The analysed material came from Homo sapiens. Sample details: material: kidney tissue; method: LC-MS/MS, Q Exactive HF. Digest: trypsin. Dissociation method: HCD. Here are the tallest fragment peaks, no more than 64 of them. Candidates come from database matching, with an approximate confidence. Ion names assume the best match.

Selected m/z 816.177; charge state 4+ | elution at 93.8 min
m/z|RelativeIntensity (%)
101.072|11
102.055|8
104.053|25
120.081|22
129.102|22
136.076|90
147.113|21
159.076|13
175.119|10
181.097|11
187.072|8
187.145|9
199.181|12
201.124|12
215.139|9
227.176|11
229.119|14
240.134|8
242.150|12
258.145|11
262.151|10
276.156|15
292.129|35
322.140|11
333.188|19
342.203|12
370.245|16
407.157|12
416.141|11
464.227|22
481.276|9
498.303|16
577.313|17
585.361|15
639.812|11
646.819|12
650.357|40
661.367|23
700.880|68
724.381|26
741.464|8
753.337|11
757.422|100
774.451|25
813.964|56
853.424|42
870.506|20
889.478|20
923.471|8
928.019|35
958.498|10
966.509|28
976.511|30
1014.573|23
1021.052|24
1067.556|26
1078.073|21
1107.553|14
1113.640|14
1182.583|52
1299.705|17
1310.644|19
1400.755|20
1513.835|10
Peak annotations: y1 147.113, y2 276.156, y5 585.361, y6 741.464, y8 1014.573, y9 1113.640, y11 1299.705, y11²⁺ 650.357, y12 1400.755, y12²⁺ 700.880, y13 1513.835, y13²⁺ 757.422, y14²⁺ 813.964, y15²⁺ 870.506, y16²⁺ 928.019, y18²⁺ 1021.052, y19²⁺ 1078.073, b3 370.245, b4 498.303, b5 661.367, b6 774.451, b7 889.478, b8 976.511, b9 1107.553, b11²⁺ 639.812, y1-H2O 129.102, y2-H2O 258.145, b2-NH3 240.134, b2-H2O²⁺ 120.081, b4-NH3 481.276, b8-H2O 958.498, b13-NH3²⁺ 753.337, internal-GE 187.072, internal-LT-CO 187.145, internal-LL-CO 199.181, internal-LD-CO 201.124, internal-LT 215.139, internal-LL 227.176, internal-LD 229.119, internal-QI 242.150, internal-QY 292.129, internal-DLL 342.203, internal-NGED 416.141, imm. Q 101.072, imm. E 102.055, imm. M 104.053, imm. Y 136.076
Assignment: KQIQYLDSMNGEDLLLTGEVSWRPLVEK, 0.99
Elemental formula: C145H233N37O46S
Theoretical neutral mass: 3260.6751 Da
Intensity explained: 75%
Bond coverage: 21 of 27
From protein: Ubiquinol-cytochrome c reductase complex assembly factor 1 (UQCC1, Q9NVA1)
Order not shown by the fragments: K1-I3, G18-E19, S21-W22, P24-V26
Another precursor seems to contribute: SAYQDTLEFLMASR/2 at m/z 816.39, with b2 159.076, y1 175.119, y2 262.151, b3 322.140, y3 333.188, y4 464.227, y5 577.313, y6 724.381, y7 853.424, y8 966.509, y9 1067.556, y10 1182.583, y11 1310.644